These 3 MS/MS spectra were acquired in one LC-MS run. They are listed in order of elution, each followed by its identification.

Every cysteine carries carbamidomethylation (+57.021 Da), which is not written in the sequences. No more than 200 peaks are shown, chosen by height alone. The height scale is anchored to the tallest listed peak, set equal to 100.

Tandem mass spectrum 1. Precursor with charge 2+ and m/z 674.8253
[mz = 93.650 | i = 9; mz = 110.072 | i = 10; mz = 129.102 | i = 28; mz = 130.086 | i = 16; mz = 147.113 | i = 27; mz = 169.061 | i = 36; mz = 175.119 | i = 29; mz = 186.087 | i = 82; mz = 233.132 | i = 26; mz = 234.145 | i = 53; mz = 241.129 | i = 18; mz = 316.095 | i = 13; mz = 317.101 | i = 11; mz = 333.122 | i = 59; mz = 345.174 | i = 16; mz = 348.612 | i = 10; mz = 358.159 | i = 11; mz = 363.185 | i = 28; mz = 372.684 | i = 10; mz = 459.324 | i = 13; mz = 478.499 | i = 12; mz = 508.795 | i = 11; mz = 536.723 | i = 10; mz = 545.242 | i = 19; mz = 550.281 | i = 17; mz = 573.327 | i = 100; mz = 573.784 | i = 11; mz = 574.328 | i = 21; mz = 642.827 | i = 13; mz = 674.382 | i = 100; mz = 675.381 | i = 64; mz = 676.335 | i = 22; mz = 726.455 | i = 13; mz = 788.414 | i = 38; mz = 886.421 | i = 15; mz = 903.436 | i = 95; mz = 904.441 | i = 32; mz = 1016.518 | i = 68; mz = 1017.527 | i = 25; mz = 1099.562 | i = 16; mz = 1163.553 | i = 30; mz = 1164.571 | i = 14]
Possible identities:
1. GQM[Oxidation]IDNTPLESK (prob. 99%)
PTMs: oxidation on M3 | Explained intensity: 65% | Precursor neutral mass: 1347.636 Da
Annotated peaks:
  147.113 y1 +K
  234.145 y2 +S
  363.185 y3 +E
  573.327 y5 +PL
  788.414 y7 +NT
  903.436 y8 +D
  1016.518 y9 +I
  1163.553 y10 +M[Oxidation]
  186.087 b2 +GQ
  333.122 b3 +M[Oxidation]
  129.102 y1-H2O
  130.086 y1-NH3
  345.174 y3-H2O
  886.421 y8-NH3
  1099.562 y10-CH4SO
  169.061 b2-NH3
  316.095 b3-NH3
  642.827 p-CH4SO++
  574.328 y5 isotope
  904.441 y8 isotope
  1017.527 y9 isotope

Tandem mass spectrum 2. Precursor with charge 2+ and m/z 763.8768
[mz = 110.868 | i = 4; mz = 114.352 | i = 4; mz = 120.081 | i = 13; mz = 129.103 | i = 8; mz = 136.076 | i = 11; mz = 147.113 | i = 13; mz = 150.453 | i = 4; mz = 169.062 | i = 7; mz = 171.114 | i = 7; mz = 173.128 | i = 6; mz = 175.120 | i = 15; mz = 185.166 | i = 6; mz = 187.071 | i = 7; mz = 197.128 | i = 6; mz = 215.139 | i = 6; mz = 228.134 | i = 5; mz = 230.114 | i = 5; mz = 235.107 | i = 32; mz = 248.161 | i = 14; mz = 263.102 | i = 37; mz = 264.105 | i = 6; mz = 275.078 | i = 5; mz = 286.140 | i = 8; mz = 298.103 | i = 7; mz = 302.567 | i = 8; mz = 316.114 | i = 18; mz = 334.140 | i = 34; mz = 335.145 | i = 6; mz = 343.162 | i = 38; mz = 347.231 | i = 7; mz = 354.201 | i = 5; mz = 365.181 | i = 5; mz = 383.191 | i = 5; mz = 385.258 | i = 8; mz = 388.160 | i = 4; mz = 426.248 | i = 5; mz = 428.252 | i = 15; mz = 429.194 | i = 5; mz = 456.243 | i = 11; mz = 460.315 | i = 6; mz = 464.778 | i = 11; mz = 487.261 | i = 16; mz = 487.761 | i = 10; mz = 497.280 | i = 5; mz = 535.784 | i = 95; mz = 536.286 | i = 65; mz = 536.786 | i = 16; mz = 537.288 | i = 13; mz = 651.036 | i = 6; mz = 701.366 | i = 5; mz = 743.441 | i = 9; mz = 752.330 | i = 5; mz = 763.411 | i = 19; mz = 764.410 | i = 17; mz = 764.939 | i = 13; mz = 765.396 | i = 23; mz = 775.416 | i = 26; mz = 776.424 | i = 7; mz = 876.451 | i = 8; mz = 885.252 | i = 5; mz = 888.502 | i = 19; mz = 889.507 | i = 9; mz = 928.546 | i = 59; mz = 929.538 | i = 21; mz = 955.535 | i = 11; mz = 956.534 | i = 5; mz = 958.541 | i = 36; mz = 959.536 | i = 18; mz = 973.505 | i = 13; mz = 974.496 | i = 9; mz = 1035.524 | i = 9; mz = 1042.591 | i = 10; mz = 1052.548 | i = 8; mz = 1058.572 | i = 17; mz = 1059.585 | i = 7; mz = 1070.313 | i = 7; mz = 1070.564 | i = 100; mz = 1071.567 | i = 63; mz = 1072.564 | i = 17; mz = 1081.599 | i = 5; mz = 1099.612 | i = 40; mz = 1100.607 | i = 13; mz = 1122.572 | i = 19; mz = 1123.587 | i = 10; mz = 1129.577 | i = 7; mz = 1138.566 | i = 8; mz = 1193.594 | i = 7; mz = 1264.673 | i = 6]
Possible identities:
1. DFAASM[Oxidation]LGEELVTK (prob. 99%)
PTMs: oxidation on M6 | Explained intensity: 24% | Precursor neutral mass: 1525.739 Da
Annotated peaks:
  147.113 y1 +K
  248.161 y2 +T
  347.231 y3 +V
  460.315 y4 +L
  775.416 y7 +GEE
  888.502 y8 +L
  1122.572 y10 +SM[Oxidation]
  1193.594 y11 +A
  263.102 b2 +DF
  334.140 b3 +A
  752.330 b7
  129.103 y1-H2O
  701.366 y6-NH3
  1058.572 y10-CH4SO
  235.107 a2
  230.114 internal-AAS
  298.103 internal-GEE-H2O
  316.114 internal-GEE
  120.081 Imm-F
  264.105 b2 isotope
  335.145 b3 isotope
  776.424 y7 isotope
  889.507 y8 isotope
  1059.585 y10-CH4SO isotope

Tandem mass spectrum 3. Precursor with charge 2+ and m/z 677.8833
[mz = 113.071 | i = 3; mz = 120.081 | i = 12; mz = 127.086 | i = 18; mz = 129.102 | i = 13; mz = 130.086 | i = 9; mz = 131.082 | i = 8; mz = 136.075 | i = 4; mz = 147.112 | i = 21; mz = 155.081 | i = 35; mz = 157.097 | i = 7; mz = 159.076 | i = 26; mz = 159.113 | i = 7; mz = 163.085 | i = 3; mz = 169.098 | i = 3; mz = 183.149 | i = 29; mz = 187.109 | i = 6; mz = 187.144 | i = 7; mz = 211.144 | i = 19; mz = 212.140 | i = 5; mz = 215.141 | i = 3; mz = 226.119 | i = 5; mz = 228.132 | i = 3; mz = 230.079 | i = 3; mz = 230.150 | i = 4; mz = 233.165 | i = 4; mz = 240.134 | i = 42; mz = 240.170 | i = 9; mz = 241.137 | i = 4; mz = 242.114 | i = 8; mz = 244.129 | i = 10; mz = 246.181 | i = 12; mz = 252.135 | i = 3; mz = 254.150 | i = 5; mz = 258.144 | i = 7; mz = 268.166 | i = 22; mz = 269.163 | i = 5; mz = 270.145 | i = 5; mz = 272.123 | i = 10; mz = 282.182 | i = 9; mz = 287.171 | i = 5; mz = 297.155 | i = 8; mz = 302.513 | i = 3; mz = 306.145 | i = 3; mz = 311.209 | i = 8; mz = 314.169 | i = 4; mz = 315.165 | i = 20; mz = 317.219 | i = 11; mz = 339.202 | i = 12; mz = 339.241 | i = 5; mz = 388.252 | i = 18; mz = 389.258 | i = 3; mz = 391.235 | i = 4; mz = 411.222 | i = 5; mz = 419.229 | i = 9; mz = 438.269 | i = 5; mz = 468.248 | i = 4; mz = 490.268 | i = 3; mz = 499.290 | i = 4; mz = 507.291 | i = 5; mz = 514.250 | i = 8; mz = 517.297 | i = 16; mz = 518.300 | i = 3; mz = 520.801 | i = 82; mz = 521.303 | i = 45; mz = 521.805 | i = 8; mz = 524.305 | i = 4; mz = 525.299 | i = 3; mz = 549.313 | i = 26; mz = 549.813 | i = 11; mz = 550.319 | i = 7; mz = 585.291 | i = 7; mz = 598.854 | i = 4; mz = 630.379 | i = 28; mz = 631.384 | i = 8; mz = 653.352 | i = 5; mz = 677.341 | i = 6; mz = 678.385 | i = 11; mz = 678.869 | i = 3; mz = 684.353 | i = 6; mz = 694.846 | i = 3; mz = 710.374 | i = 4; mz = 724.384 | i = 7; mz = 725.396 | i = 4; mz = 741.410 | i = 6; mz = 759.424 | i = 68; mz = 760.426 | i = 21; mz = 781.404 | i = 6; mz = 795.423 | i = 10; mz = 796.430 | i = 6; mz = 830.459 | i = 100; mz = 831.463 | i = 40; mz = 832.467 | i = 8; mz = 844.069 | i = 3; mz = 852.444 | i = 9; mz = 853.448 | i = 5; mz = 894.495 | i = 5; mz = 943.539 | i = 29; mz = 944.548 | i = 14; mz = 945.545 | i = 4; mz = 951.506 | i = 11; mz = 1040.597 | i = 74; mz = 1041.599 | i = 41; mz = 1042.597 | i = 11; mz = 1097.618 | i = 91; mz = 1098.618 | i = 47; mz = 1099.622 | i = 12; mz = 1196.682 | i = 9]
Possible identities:
1. ASVGPLAELEAAVK (prob. 99%)
PTMs: none | Explained intensity: 84% | Precursor neutral mass: 1353.752 Da
Annotated peaks:
  147.112 y1 +K
  246.181 y2 +V
  317.219 y3 +A
  388.252 y4 +A
  517.297 y5 +E
  630.379 y6 +L
  759.424 y7 +E
  830.459 y8 +A
  943.539 y9 +L
  1040.597 y10 +P
  520.801 y10++
  1097.618 y11 +G
  549.313 y11++
  1196.682 y12 +V
  598.854 y12++
  159.076 b2 +AS
  258.144 b3 +V
  315.165 b4 +G
  525.299 b6 +PL
  129.102 y1-H2O
  130.086 y1-NH3
  499.290 y5-H2O
  741.410 y7-H2O
  240.134 b3-H2O
  297.155 b4-H2O
  507.291 b6-H2O
  131.082 a2
  230.150 a3
  287.171 a4
  127.086 internal-GP-CO
  155.081 internal-GP
  157.097 internal-VG
  159.113 internal-SV-CO
  169.098 internal-SV-H2O
  183.149 internal-PL-CO
  187.109 internal-SV
  211.144 internal-PL
  226.119 internal-SVG-H2O
  244.129 internal-SVG
  254.150 internal-VGP
  268.166 internal-GPL
  272.123 internal-EAA
  282.182 internal-PLA
  314.169 internal-LAE
  339.202 internal-GPLA
  411.222 internal-PLAE
  524.305 internal-PLAEL
  653.352 internal-PLAELE
  241.137 b3-H2O isotope
  389.258 y4 isotope
  518.300 y5 isotope
  521.303 y10++ isotope
  521.805 y10++ 2nd isotope
  549.813 y11++ isotope
  550.319 y11++ 2nd isotope
  631.384 y6 isotope
  760.426 y7 isotope
  831.463 y8 isotope
  832.467 y8 2nd isotope
  944.548 y9 isotope
  945.545 y9 2nd isotope
  1041.599 y10 isotope
  1042.597 y10 2nd isotope
  1098.618 y11 isotope
  1099.622 y11 2nd isotope

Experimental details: The sample derives from Craspedostauros australis. Proteomic characterization of frustule associated components (FACs) from the fouling diatom Craspedostauros australis, to identify the polypeptide (caFAP1) that forms the cell wall coating. Anion-exchange purified FACs were analysed as gel bands, and the whole urea/DTT cell wall extract was analysed in gel pieces. Conditions of this sample: material: frustule (cell wall) extract. Protease for the digest: trypsin. The mass spectrometer used for acquisition was Q Exactive HF.